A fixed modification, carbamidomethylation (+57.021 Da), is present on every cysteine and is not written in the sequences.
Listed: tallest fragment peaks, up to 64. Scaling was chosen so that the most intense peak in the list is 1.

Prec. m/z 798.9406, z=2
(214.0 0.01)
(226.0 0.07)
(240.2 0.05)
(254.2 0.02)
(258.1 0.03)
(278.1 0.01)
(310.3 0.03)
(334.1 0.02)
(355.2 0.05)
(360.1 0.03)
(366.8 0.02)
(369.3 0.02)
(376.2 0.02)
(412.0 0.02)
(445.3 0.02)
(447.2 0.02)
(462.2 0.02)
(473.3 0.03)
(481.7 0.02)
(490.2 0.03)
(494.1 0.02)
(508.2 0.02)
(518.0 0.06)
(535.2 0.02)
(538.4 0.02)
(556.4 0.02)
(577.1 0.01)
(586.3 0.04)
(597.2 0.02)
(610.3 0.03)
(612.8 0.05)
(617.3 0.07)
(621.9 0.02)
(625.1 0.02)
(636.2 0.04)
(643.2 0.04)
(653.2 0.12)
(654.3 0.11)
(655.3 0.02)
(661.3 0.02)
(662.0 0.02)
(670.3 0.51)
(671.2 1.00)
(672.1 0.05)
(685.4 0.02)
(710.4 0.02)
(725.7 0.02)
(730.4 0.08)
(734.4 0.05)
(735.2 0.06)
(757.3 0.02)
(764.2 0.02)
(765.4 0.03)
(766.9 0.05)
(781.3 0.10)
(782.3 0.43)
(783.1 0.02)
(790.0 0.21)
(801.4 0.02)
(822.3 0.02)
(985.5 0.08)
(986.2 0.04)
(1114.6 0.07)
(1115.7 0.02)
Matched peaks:
mz,ion
376.2,y4+
447.2,y5+
617.3,y7+
730.4,y8+
985.5,y10+
1114.6,y11+
670.3,y13++
734.4,y14++
258.1,b2+
355.2,b3+
240.2,b2-H2O+
790.0,prec-H2O++
1115.7,y11+ isotope
Matches:
#1 EKPQEGK[Butyryl]IVAAGSGR	probable
Modifications: butyrylation on K7
Formula: C68H117N21O23
Theoretical neutral mass: 1595.8631 Da
Bond coverage: 9 of 14
Source protein: Co-chaperonin GroES (groES, P28599)
Species: Bacillus subtilis
Observed mass: 1595.867 Da
Order not fixed by the main ion series: G6-K7, V9-A10, G12-R15

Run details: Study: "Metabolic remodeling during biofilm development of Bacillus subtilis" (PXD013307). Sample source (organism): Bacillus subtilis subsp. subtilis NCIB 3610 = ATCC 6051 = DSM 10. Peptides were generated by digestion with trypsin. Method used for fragmentation: HCD. The fragment scans are low resolution (about ±0.5 m/z).